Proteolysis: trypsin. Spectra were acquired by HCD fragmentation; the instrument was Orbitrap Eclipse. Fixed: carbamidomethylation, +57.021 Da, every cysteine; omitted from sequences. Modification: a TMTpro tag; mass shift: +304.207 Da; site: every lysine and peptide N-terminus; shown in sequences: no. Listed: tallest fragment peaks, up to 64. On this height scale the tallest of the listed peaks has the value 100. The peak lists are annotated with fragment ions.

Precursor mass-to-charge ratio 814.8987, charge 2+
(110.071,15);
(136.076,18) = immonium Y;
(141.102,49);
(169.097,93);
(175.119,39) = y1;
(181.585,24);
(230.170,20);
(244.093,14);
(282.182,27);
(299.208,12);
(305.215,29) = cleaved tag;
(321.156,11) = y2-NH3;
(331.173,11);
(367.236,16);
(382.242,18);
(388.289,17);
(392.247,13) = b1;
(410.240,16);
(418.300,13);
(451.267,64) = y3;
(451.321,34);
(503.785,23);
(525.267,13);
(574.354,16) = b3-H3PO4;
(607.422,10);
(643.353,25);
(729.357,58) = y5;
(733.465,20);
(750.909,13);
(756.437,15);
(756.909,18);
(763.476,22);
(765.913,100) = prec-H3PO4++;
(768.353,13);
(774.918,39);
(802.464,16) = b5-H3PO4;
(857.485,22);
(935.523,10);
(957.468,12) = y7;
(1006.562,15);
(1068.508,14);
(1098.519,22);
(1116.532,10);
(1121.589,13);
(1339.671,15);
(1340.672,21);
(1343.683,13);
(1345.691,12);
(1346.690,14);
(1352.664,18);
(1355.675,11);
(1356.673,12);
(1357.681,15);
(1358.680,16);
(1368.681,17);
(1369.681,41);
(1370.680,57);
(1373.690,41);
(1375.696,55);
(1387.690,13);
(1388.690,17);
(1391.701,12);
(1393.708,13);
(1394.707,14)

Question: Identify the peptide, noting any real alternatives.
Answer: SVT(ph)IDYDLYR
Certainty: 98%